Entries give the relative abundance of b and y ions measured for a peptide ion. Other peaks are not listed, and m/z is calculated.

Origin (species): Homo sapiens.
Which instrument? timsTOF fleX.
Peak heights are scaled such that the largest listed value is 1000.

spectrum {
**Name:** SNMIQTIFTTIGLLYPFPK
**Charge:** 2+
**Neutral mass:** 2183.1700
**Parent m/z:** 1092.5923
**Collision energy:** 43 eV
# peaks
446.207|621 [b4]
488.287|697 [y4]
651.350|530 [y5]
788.397|788 [b7]
1036.513|1000 [b9]
}

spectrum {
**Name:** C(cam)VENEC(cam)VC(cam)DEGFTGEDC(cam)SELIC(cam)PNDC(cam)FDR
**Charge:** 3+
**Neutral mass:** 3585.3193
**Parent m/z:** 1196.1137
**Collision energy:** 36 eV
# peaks
542.203|1000 [y8++]
792.265|640 [b6]
826.315|507 [y6]
891.333|733 [b7]
923.368|667 [y7]
993.885|733 [y16++]
1044.409|987 [y17++]
1083.398|827 [y8]
1146.454|626 [y19++]
1196.482|173 [y9]
1309.566|387 [y10]
}

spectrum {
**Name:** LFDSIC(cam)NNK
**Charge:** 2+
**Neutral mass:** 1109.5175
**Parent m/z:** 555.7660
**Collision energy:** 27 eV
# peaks
261.160|121 [b2]
376.187|200 [b3]
463.219|111 [b4]
535.229|89 [y4]
648.313|131 [y5]
735.345|464 [y6]
736.333|123 [b6]
850.372|1000 [y7]
850.376|388 [b7]
997.441|188 [y8]
}

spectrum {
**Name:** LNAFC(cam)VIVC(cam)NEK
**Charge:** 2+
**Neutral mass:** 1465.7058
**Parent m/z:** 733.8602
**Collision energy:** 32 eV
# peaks
228.134|828 [b2]
606.270|1000 [b5]
649.297|1000 [y5]
762.381|793 [y6]
1021.481|396 [y8]
1353.629|845 [y11]
}